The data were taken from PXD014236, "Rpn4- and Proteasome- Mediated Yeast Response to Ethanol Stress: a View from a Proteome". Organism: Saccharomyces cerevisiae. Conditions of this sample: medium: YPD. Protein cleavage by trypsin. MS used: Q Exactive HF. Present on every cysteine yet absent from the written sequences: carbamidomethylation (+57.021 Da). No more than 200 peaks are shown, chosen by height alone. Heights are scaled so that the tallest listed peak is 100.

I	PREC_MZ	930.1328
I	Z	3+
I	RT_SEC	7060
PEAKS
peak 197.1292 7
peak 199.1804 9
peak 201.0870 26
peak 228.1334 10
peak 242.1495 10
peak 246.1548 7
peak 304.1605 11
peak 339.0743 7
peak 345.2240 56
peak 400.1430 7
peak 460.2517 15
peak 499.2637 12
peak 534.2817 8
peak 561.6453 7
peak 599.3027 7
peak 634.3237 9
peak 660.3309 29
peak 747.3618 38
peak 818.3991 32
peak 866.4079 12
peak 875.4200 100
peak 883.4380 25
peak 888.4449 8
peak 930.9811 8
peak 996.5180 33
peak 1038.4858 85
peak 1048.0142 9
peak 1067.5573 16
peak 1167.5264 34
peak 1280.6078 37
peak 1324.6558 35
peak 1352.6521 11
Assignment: IIGPNAGEMIAEAGLALEYGASAEDVAR (99%)
Mods: none
Formula: C120H194N32O42S
Monoisotopic mass: 2787.3749 Da
Cleavages seen: 14 of 27
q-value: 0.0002
Protein: Dihydrolipoyl dehydrogenase, mitochondrial (LPD1, P09624)
Measured neutral mass: 2787.377 Da
Specificity: one end was not made by the enzyme
Order taken from the database: I1-M9, E12-G14, L15-A16, A23-E24, A27-R28
Ions assigned: [(246.1548, "y2"), (345.2240, "y3"), (460.2517, "y4"), (660.3309, "y6"), (747.3618, "y7"), (818.3991, "y8"), (875.4200, "y9"), (1038.4858, "y10"), (1167.5264, "y11"), (1280.6078, "y12"), (883.4380, "b9"), (996.5180, "b10"), (1067.5573, "b11"), (1324.6558, "b14"), (866.4079, "b9-NH3"), (199.1804, "a2"), (201.0870, "AE internal"), (242.1495, "AGL internal")]